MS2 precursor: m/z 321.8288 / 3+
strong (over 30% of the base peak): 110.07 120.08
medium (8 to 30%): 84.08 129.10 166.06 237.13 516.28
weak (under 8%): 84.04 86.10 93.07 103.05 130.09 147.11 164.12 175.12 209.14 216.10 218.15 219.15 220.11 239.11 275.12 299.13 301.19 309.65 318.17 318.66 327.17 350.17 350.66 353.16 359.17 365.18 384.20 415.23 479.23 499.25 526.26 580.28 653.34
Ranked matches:
1) FVHTNM[+15.9949]AK	99%
PTMs: oxidation on M6
Elemental formula: C42H66N12O12S
Mass error: +0.2 ppm
Backbone bonds with an ion: 6 of 7
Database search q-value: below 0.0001
From protein: Ribosomal protein RPL4 (RPL4, S8ESF3)
Location: 71-78
Taxon: Toxoplasma gondii
Precursor neutral mass: 962.465 Da
Residues whose order the peaks leave open: F1-V2
Fragment annotation:
  120.08 immonium F
  110.07 immonium H
  84.08 immonium K-NH3
  237.13 VH internal
  129.10 y1-H2O
  516.28 y5-CH4SO
  327.17 y6-CH4SO++
  130.09 y1-NH3
  147.11 y1
  350.17 y6-H2O++
  580.28 y5
  209.14 VH-CO internal
  359.17 y6++
  218.15 y2
  301.19 y3-CH4SO
  219.15 a2
  239.11 HT internal
  479.23 y4
  384.20 b3
  216.10 TN internal
  365.18 y3
  415.23 y4-CH4SO
  353.16 HTN internal
  653.34 y6-CH4SO

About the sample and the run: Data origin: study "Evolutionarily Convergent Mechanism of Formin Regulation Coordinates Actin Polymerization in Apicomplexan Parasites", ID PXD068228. The sample analysed here came from Toxoplasma gondii ME49. The sample: strain: ME49; extract: in-gel tryptic digest. The sample was digested using trypsin. Measurements were performed with Orbitrap Eclipse as the instrument.